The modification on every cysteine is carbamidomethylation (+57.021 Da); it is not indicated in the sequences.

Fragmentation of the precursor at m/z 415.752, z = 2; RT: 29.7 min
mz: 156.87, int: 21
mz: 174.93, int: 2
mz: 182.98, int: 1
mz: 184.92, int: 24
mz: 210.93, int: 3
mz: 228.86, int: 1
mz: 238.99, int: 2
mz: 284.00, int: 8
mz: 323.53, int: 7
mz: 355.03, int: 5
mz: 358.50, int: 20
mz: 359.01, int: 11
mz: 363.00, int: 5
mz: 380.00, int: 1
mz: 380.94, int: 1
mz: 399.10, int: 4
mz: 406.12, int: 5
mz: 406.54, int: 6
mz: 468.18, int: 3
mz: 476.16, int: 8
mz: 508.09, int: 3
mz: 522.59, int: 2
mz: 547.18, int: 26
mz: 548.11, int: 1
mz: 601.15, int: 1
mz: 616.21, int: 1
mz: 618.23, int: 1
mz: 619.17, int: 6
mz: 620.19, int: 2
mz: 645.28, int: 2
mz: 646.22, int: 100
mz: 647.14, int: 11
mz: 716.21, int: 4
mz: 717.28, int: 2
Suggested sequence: AIVAISEK (99%)
Elemental formula: C37H67N9O12 | Explained intensity: 75% | Bonds covered: 4 of 7 | Measured neutral mass: 829.489 Da
Labelled peaks: 363.00 y3, 476.16 y4, 547.18 y5, 646.22 y6, 323.53 y6^2, 184.92 b2, 284.00 b3, 355.03 b4, 468.18 b5, 156.87 a2, 406.54 parent-H2O^2, 548.11 y5 isotope, 647.14 y6 isotope

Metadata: The origin of the sample is Rhizobium cf. leguminosarum. Recorded for this sample: material: whole cell lysate; treatment: sulfoquinovose. Proteins were subjected to digestion with trypsin. MS2 spectra: CID, acquired on LTQ Orbitrap Elite. The fragment scans are low resolution (about ±0.5 m/z).